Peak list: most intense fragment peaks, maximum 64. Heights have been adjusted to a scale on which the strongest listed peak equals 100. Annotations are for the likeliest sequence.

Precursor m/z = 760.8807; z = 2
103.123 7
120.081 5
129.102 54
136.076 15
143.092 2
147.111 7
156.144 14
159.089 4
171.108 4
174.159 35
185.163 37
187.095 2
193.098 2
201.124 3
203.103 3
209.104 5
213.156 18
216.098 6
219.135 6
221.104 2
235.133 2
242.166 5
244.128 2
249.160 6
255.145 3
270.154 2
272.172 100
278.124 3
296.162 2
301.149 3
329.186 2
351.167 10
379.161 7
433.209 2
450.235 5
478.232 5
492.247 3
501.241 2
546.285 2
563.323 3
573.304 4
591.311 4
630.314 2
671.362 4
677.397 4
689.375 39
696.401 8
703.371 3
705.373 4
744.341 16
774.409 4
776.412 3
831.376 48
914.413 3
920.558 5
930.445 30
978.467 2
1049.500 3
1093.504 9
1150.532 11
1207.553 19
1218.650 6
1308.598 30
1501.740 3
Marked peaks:
136.076: imm. Y
185.163: a2
201.124: int VT
213.156: b2
216.098: int TGG
244.128: int VSG
255.145: y2-NH3
272.172: y2
379.161: int TGGY
501.241: y4
563.323: a6
573.304: b6-H2O
591.311: b6
744.341: y6
831.376: y7
930.445: y8
1093.504: y9
1150.532: y10
1207.553: y11
1308.598: y12
Candidates, best first:
1. LVTGGYVSGWNDPR, 99%
Molecular formula: C68H101N19O21 | Mass error: +3.2 ppm | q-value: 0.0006 | Measured neutral mass: 1519.747 Da

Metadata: The peptides come from proteins digested with trypsin.